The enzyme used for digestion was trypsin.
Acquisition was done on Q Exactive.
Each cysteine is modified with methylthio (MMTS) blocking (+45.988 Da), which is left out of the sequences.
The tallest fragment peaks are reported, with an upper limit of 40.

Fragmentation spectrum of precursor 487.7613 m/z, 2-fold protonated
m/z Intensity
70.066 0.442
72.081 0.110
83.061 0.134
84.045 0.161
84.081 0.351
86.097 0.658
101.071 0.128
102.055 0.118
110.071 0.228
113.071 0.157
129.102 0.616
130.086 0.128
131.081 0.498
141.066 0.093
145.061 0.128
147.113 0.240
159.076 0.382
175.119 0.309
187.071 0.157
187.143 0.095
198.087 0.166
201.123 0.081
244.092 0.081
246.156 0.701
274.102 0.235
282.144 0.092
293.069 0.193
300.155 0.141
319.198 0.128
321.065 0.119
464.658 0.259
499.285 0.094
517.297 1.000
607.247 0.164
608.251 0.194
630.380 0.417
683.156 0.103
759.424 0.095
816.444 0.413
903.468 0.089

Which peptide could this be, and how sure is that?
ASGELPTTAK (very strong, 99%)

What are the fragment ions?
y_5 = 517.297; imm L/I = 86.097; y_1-H2O = 129.102; a_2 = 131.081; imm P = 70.066; y_6 = 630.380; y_8 = 816.444; b_2 = 159.076; imm K-NH3 = 84.081; y_1 = 147.113; int(SGE) = 274.102; b_3-H2O = 198.087; imm E-H2O = 84.045; int(GE) = 187.071; int(GEL) = 300.155; y_3 = 319.198; y_1-NH3 = 130.086; int(SG) = 145.061; imm E = 102.055; y_7 = 759.424; y_5-H2O = 499.285; b_2-H2O = 141.066; int(GEL-H2O) = 282.144; y_9 = 903.468; y_2-NH3 = 201.123

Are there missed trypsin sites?
No missed sites.

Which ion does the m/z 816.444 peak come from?
m/z 816.444: y_8, the last 8 residues (GELPTTAK), charge 1+.

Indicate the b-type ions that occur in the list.
b2.